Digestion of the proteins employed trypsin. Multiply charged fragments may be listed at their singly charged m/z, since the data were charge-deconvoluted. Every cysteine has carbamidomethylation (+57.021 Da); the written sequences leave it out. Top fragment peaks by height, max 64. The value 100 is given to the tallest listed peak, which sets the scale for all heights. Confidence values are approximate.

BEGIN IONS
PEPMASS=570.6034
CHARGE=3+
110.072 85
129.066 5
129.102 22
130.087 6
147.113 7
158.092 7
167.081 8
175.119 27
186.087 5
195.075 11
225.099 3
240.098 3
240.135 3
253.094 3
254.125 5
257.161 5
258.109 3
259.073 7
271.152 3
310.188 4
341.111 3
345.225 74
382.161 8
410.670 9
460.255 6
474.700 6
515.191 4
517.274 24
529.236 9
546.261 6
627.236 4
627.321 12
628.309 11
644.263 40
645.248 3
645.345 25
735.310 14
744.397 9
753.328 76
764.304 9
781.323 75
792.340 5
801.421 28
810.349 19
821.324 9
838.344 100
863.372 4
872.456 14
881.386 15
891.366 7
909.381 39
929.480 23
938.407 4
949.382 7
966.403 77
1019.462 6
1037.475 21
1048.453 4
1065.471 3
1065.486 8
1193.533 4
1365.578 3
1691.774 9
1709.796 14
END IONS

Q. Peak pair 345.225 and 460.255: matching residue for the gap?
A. Subtraction gives 115.030, which matches the residue mass of asparagine (N) with deamidation (115.027).

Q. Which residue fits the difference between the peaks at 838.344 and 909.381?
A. The spacing comes out at 71.037. That corresponds to alanine (A), residue mass 71.037.

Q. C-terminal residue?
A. Arginine [R].

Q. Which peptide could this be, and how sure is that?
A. NREEDHGAGVQGN[Deamidated]GLR
Match confidence: 99%

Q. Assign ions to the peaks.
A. 110.072 is Imm-H | 129.066 is GA internal | 158.092 is y1-NH3 | 175.119 is y1 | 186.087 is QG internal | 225.099 is DH-CO internal | 253.094 is DH internal | 254.125 is b2-NH3 | 271.152 is b2 | 345.225 is y3 | 382.161 is b6-H2O++ | 410.670 is b7-H2O++ | 460.255 is y4 | 474.700 is b9-H2O++ | 517.274 is y5 | 529.236 is b4 | 627.236 is b5-NH3 | 628.309 is y6-NH3 | 644.263 is b5 | 744.397 is y7 | 753.328 is a6 | 781.323 is b6 | 801.421 is y8 | 810.349 is a7 | 821.324 is b7-NH3 | 838.344 is b7 | 872.456 is y9 | 881.386 is a8 | 891.366 is b8-H2O | 909.381 is b8 | 929.480 is y10 | 938.407 is a9 | 949.382 is b9-NH3 | 966.403 is b9 | 1037.475 is a10 | 1048.453 is b10-NH3 | 1065.471 is b10 | 1193.533 is b11 | 1365.578 is b13 | 1709.796 is parent